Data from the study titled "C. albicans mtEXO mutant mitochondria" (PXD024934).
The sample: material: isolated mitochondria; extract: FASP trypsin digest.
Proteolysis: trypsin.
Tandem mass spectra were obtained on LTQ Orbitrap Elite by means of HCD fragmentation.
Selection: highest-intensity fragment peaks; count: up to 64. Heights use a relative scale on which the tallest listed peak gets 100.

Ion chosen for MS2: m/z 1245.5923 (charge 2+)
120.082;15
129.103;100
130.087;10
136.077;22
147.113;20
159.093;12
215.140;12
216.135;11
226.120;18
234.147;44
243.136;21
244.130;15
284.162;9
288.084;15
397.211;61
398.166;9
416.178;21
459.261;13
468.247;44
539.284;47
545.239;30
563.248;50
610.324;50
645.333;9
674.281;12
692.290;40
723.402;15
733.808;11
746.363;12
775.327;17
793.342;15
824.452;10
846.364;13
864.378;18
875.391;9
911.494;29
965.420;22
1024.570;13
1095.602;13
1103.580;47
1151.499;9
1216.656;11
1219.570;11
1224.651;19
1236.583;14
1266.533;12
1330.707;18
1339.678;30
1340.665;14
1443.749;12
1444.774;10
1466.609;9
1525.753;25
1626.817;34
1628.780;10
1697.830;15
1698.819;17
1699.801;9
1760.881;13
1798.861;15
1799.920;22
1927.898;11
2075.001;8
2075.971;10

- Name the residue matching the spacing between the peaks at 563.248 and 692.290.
  Between the peaks lies a gap of 129.042, matching glutamate (E), for which the residue mass is 129.043.

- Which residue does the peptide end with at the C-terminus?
  Lysine, symbol K.

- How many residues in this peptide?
  23 amino acid residues.

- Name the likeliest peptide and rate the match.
  N(+0.98)GDKFETATWDEALSTIAAAYSK
Est. probability: 99%

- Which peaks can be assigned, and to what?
  * 120.082 = immonium F
* 129.103 = y(1)-H2O
* 130.087 = y(1)-NH3
* 136.077 = immonium Y
* 147.113 = y(1)
* 159.093 = immonium W
* 215.140 = TI internal
* 216.135 = y(2)-H2O
* 234.147 = y(2)
* 244.130 = DK internal
* 288.084 = b(3)
* 397.211 = y(3)
* 398.166 = b(4)-H2O
* 416.178 = b(4)
* 468.247 = y(4)
* 539.284 = y(5)
* 545.239 = b(5)-H2O
* 563.248 = b(5)
* 610.324 = y(6)
* 674.281 = b(6)-H2O
* 692.290 = b(6)
* 723.402 = y(7)
* 733.808 = b(13)²⁺
* 775.327 = b(7)-H2O
* 793.342 = b(7)
* 824.452 = y(8)
* 846.364 = b(8)-H2O
* 864.378 = b(8)
* 875.391 = b(16)-H2O²⁺
* 911.494 = y(9)
* 965.420 = b(9)
* 1024.570 = y(10)
* 1095.602 = y(11)
* 1151.499 = b(10)
* 1224.651 = y(12)
* 1236.583 = p-H2O²⁺
* 1266.533 = b(11)
* 1339.678 = y(13)
* 1466.609 = b(13)
* 1525.753 = y(14)
* 1626.817 = y(15)
* 1697.830 = y(16)
* 1698.819 = y(16) M+1
* 2075.001 = y(19)
* 2075.971 = b(20)-H2O

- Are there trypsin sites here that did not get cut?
  The missed-cleavage count is 1, with no cut after K4.

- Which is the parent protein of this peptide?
  NADH-ubiquinone oxidoreductase 78 kDa subunit, mitochondrial (CAALFM_CR10140WA, A0A1D8PU51), residues 305 to 327.

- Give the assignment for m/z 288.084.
  m/z 288.084 is labelled b(3), which refers to the first 3 residues (NGD), charge 1+.